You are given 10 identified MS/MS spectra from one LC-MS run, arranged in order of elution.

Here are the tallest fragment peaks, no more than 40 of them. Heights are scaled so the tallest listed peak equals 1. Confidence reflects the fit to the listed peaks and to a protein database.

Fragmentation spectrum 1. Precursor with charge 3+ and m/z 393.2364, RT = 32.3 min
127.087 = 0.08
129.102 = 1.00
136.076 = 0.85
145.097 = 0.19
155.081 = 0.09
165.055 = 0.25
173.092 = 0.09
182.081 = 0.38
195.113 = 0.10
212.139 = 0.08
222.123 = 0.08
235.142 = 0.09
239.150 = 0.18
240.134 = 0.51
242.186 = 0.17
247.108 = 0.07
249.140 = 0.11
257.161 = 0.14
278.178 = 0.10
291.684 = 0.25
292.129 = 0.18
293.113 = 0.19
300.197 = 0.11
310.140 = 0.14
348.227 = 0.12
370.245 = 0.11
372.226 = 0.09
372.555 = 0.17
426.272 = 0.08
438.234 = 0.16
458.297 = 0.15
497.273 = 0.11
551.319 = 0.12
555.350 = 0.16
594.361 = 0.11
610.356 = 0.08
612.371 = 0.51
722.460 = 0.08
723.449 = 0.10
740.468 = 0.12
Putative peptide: KQKELLKQY [99%]
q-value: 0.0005
Peak annotations: {"136.076": "immonium Y", "182.081": "y1", "239.150": "b2-H2O", "240.134": "b2-NH3", "242.186": "internal LK", "249.140": "b4-NH3++", "257.161": "b2", "292.129": "y2-H2O", "293.113": "y2-NH3", "310.140": "y2", "370.245": "internal LKQ", "426.272": "b7-NH3++", "438.234": "y3", "497.273": "b4-NH3", "551.319": "y4", "610.356": "b5-NH3", "722.460": "b6-H2O", "740.468": "b6"}

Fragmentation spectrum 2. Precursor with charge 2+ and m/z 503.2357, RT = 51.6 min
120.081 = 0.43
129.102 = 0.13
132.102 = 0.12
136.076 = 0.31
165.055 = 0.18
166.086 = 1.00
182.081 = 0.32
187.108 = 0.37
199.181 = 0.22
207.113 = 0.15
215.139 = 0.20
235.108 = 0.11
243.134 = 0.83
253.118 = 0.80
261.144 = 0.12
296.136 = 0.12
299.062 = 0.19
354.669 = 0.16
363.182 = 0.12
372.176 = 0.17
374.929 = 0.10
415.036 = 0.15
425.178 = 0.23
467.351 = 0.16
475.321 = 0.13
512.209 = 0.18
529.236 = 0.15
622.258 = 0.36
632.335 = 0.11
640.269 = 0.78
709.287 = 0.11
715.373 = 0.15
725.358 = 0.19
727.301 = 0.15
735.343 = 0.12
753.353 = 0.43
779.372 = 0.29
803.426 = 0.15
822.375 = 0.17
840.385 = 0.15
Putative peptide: GTHESQISF [99%]
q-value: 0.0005
Peak annotations: {"120.081": "immonium F", "166.086": "y1", "235.108": "y2-H2O", "253.118": "y2", "296.136": "b3", "425.178": "b4", "512.209": "b5", "622.258": "b6-H2O", "640.269": "b6", "725.358": "a7", "735.343": "b7-H2O", "753.353": "b7", "822.375": "b8-H2O", "840.385": "b8"}

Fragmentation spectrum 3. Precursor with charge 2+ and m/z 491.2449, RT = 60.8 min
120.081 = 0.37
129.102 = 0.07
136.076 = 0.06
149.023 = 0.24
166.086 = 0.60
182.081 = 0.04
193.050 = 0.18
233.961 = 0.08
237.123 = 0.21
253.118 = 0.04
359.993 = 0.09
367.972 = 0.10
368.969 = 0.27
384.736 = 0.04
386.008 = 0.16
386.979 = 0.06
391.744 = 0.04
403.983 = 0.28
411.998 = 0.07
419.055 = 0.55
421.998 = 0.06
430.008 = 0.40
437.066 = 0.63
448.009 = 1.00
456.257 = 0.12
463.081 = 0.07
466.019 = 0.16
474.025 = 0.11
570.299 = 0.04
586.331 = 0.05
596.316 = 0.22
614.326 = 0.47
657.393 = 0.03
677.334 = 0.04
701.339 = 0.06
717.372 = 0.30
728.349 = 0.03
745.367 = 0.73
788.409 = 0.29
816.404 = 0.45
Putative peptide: RIADGTMAF [99%]
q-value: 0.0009
Peak annotations: {"120.081": "immonium F", "166.086": "y1", "237.123": "y2", "456.257": "b4", "586.331": "a6", "596.316": "b6-H2O", "614.326": "b6", "717.372": "a7", "745.367": "b7", "788.409": "a8", "816.404": "b8"}

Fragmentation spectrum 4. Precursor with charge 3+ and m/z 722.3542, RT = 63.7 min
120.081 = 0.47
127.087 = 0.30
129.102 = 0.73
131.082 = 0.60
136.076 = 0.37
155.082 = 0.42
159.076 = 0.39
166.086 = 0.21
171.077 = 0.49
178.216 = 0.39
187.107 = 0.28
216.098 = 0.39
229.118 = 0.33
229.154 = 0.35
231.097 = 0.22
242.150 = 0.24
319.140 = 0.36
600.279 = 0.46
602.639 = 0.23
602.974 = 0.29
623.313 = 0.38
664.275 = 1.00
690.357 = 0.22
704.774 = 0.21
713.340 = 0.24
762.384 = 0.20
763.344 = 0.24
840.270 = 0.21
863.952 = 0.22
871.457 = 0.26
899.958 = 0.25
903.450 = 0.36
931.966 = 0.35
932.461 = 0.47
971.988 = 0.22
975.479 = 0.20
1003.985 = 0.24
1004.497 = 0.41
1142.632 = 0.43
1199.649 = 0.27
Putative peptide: SAGSGPGQYLQRSIVPTM(+15.99)HY [90%]
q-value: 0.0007
Peak annotations: {"131.082": "a2", "136.076": "immonium Y", "159.076": "b2", "216.098": "b3", "319.140": "y2", "600.279": "y5-CH4SO", "664.275": "y5", "762.384": "y12++", "763.344": "y6", "871.457": "y15-CH4SO++", "903.450": "y15++", "931.966": "y16++", "932.461": "y16++ M+1", "971.988": "y18-CH4SO++", "975.479": "y17++", "1003.985": "y18++"}

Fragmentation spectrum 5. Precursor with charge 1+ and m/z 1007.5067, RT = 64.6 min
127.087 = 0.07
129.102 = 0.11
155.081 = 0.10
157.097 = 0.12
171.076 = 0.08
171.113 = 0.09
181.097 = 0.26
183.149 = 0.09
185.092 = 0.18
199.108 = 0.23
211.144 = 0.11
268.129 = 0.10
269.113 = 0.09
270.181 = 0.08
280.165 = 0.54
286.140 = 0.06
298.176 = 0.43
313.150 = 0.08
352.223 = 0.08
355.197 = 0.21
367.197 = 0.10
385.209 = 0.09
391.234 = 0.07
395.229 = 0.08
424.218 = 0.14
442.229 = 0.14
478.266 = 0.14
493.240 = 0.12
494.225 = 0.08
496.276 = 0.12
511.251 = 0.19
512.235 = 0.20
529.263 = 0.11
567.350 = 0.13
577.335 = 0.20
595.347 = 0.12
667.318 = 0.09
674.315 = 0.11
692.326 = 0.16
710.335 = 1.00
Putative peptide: SPLPTVGSSY [99%]
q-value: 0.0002
Peak annotations: {"157.097": "a2", "171.113": "internal PT-CO", "181.097": "internal PT-H2O", "183.149": "internal PL-CO", "185.092": "b2", "199.108": "internal PT", "211.144": "internal PL", "269.113": "y2", "270.181": "a3", "298.176": "b3", "355.197": "internal PTVG", "395.229": "b4", "442.229": "internal PTVGS", "478.266": "b5-H2O", "494.225": "y5-H2O", "496.276": "b5", "512.235": "y5", "529.263": "internal PTVGSS", "567.350": "a6", "577.335": "b6-H2O", "595.347": "b6", "692.326": "y7-H2O", "710.335": "y7"}

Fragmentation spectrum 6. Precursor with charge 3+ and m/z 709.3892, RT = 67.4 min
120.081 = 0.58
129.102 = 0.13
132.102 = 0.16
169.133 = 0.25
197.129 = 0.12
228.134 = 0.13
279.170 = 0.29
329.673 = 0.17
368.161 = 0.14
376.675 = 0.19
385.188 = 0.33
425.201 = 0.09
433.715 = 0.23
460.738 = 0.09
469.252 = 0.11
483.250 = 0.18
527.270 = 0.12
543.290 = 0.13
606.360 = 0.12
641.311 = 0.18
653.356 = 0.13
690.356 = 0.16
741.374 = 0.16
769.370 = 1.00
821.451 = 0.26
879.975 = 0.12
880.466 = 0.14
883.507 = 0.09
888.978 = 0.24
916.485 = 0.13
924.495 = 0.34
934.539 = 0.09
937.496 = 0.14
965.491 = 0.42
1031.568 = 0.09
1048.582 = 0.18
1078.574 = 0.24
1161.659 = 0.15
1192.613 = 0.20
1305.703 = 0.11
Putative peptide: ANRGQNQPVLNITNKQAFI [99%]
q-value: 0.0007
Peak annotations: {"120.081": "immonium F", "132.102": "y1", "169.133": "internal PV-CO", "197.129": "internal PV", "228.134": "internal LN", "279.170": "y2", "376.675": "b7-NH3++", "385.188": "b7++", "425.201": "b8-NH3++", "433.715": "b8++", "483.250": "b9++", "527.270": "b5", "606.360": "y5", "641.311": "b6", "653.356": "b12++", "741.374": "a7", "769.370": "b7", "821.451": "y7", "879.975": "b16-H2O++", "880.466": "b16-NH3++", "888.978": "b16++", "924.495": "b17++", "934.539": "y8", "937.496": "a9", "965.491": "b9", "1048.582": "y9", "1078.574": "b10", "1161.659": "y10", "1192.613": "b11", "1305.703": "b12"}

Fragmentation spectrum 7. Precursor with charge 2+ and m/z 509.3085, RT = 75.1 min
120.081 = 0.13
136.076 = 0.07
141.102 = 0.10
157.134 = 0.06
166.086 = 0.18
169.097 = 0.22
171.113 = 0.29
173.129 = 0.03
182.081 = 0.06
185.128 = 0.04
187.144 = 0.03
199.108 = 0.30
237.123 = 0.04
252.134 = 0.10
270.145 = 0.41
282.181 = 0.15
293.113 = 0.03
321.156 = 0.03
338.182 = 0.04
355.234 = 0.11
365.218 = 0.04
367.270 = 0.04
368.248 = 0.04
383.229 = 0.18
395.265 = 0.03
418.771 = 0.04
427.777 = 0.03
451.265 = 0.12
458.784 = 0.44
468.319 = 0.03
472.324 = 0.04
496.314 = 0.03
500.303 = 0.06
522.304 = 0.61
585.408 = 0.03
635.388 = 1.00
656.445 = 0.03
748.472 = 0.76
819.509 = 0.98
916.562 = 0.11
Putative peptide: TPALIALRY [99%]
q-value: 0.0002
Peak annotations: {"136.076": "immonium Y", "141.102": "internal PA-CO", "157.134": "internal AL-CO", "169.097": "internal PA", "171.113": "a2", "182.081": "y1", "185.128": "internal AL", "199.108": "b2", "252.134": "b3-H2O", "270.145": "b3", "282.181": "internal PAL", "321.156": "y2-NH3", "338.182": "y2", "355.234": "a4", "365.218": "b4-H2O", "383.229": "b4", "395.265": "internal PALI", "418.771": "b8++", "451.265": "y3", "458.784": "y8++", "468.319": "a5", "496.314": "b5", "500.303": "parent-H2O++", "522.304": "y4", "635.388": "y5", "748.472": "y6", "819.509": "y7", "916.562": "y8"}

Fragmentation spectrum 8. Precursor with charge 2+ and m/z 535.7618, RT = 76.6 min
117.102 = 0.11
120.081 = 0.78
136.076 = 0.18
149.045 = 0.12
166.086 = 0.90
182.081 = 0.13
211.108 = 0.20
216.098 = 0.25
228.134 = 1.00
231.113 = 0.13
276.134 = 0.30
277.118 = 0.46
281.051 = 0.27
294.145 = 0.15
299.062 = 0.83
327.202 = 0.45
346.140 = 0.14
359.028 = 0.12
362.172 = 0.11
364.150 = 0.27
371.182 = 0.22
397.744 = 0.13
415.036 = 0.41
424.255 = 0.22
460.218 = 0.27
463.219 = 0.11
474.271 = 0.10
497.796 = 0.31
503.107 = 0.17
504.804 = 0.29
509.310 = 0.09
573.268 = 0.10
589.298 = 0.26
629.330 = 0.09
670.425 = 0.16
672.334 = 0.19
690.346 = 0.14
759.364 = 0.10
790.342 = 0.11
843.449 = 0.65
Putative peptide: VQVFDTSQF [99%]
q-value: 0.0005
Peak annotations: {"120.081": "immonium F", "166.086": "y1", "211.108": "b2-NH3", "216.098": "internal SQ", "228.134": "b2", "276.134": "y2-H2O", "277.118": "y2-NH3", "294.145": "y2", "327.202": "b3", "362.172": "internal VFD", "364.150": "y3-NH3", "463.219": "internal VFDT", "474.271": "b4", "589.298": "b5", "672.334": "b6-H2O", "690.346": "b6", "759.364": "b7-H2O"}

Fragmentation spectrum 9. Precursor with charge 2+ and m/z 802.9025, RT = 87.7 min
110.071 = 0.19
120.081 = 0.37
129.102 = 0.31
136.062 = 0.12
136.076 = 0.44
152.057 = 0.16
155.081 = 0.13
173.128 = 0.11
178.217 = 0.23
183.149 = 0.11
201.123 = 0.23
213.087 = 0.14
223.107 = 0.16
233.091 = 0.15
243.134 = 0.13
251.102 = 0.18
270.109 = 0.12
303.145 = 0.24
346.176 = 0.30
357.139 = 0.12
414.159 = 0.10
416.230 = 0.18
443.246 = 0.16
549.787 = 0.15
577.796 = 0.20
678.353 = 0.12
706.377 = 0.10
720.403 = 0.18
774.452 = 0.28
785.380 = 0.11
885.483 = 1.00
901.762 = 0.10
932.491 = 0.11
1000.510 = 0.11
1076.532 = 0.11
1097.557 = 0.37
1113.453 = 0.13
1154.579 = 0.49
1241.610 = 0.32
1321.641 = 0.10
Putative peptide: YSLSGPDPSTAILHF [99%]
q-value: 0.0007
Peak annotations: {"110.071": "immonium H", "120.081": "immonium F", "136.076": "immonium Y", "155.081": "internal GP", "173.128": "internal SL-CO", "201.123": "internal SL", "213.087": "internal PD", "223.107": "a2", "233.091": "b2-H2O", "251.102": "b2", "270.109": "internal GPD", "303.145": "y2", "346.176": "b3-H2O", "357.139": "internal SGPD", "416.230": "y3", "443.246": "y8++", "577.796": "y11++", "885.483": "y8", "1000.510": "y9", "1097.557": "y10", "1154.579": "y11", "1241.610": "y12"}

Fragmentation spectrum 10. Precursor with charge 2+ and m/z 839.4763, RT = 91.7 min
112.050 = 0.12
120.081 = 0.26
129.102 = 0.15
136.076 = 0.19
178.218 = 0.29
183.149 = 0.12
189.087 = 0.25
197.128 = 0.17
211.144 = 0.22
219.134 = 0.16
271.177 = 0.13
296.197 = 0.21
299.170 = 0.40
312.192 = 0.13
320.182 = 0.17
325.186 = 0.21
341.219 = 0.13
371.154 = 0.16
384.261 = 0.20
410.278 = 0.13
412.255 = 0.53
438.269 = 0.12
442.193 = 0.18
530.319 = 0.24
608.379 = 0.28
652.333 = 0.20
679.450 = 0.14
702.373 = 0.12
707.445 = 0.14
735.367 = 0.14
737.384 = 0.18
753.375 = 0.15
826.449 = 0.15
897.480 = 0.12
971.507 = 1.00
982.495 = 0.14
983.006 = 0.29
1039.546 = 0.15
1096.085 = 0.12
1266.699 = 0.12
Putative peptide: IAAGVPVVPGTDAPITSL [90%]
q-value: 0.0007
Peak annotations: {"219.134": "y2", "296.197": "internal VPV", "299.170": "internal AAGV", "312.192": "internal PIT", "320.182": "y3", "325.186": "internal AGVP", "371.154": "internal PGTD", "384.261": "a5", "412.255": "b5", "442.193": "internal PGTDA", "530.319": "y5", "608.379": "b7", "679.450": "a8", "707.445": "b8", "971.507": "y10", "1266.699": "y13"}

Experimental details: Material from Homo sapiens was analysed. The study maps HLA class I peptides presented by primary hepatocytes isolated from liver tissue of patients with HBV infection and/or hepatocellular carcinoma, to find HBV-derived and tumour-associated antigen peptides for immunotherapy. Hepatocytes from tumour-free and tumour tissues were isolated without perfusion, HLA-I complexes were immunoprecipitated, and the eluted peptides were identified by LC-MS/MS. Conditions of this sample: extract: HLA-I bound peptides (immunoprecipitation). No digest: the peptides were measured without adding a protease. The spectra come from Orbitrap Fusion Lumos, and fragmentation was by HCD.